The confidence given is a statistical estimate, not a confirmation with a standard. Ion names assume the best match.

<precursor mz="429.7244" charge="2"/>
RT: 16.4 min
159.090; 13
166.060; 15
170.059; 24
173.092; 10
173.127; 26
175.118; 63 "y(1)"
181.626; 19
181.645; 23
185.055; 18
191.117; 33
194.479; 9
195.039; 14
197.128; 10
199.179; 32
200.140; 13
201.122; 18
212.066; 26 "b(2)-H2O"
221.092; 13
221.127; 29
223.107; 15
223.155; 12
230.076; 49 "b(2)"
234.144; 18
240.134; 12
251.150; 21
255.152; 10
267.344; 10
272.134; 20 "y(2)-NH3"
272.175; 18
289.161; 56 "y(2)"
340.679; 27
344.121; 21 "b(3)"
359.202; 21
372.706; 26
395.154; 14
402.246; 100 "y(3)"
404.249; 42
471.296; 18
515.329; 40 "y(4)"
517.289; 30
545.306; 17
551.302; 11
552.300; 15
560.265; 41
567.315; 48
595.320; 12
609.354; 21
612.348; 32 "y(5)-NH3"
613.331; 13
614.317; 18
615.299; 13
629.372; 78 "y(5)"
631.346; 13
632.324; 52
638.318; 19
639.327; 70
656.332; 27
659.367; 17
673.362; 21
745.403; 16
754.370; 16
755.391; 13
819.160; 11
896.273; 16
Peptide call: DNNLLNR - 0.98
Modified residues: none
Formula: C34H59N13O13
Monoisotopic mass: 857.4355 Da
Explained intensity: 30%
Protein: Vacuolar membrane-associated protein IML1 (IML1, P47170)
Measured neutral mass: 857.434 Da
Termini: one end was not made by the enzyme

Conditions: Sample organism: Saccharomyces cerevisiae. Experimental condition: strain: BY4741; material: isolated vacuoles; genotype: wild type; time: stationary phase. Enzyme used for proteolysis: trypsin. Fragmentation by HCD; spectra measured on Orbitrap Eclipse.